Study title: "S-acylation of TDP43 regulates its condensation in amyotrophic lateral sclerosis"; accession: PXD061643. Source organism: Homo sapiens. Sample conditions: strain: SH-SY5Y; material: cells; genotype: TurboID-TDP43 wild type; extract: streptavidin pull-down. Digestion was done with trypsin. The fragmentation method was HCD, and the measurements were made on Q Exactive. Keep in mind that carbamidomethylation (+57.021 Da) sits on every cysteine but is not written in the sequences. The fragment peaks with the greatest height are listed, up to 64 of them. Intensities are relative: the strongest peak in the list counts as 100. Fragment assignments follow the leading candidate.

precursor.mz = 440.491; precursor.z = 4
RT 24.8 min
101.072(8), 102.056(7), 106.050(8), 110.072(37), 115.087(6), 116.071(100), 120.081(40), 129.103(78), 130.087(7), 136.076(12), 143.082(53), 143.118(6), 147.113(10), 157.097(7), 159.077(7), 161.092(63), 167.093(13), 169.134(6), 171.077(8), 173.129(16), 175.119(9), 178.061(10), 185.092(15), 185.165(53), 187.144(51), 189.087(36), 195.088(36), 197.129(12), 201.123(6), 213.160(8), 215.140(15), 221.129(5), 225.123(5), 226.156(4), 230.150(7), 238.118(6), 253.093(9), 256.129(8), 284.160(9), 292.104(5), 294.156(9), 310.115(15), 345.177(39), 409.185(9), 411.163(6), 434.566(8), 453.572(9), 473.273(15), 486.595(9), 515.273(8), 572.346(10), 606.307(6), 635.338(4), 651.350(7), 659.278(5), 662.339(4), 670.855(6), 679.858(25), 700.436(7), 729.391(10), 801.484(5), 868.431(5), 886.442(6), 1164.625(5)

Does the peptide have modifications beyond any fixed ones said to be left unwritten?
No.

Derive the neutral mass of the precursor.
1757.935 Da, found by subtracting 1.00728 from the m/z and multiplying the difference by 4.

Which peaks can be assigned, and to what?
m/z 161.092: y2 +AA
m/z 345.177: y4 +PS
m/z 473.273: y5 +K
m/z 572.346: y6 +V
m/z 700.436: y7 +K
m/z 801.484: y8 +T
m/z 1164.625: y11 +DTF
m/z 651.350: y12 2+ +H
m/z 434.566: y12 3+
m/z 679.858: y13 2+ +G
m/z 453.572: y13 3+
m/z 729.391: y14 2+ +V
m/z 486.595: y14 3+
m/z 189.087: b2 +ST
m/z 143.082: y2-H2O
m/z 670.855: y13-H2O 2+
m/z 171.077: b2-H2O
m/z 284.160: b3-H2O
m/z 238.118: internal PSA-H2O
m/z 256.129: internal PSA
m/z 294.156: internal VGH
m/z 310.115: internal GHD
m/z 409.185: internal VGHD
m/z 411.163: internal GHDT
m/z 110.072: H immonium
m/z 120.081: F immonium

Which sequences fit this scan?
STLVGHDTFTKVKPSAA [0.99]

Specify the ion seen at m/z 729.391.
The peak at m/z 729.391 is the ion y14 2+, which here means the last 14 residues (VGHDTFTKVKPSAA), charge 2+.

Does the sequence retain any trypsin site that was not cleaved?
1 missed: after K11.

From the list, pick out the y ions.
y2, y4, y5, y6, y7, y8, y11, y12, y13 and y14.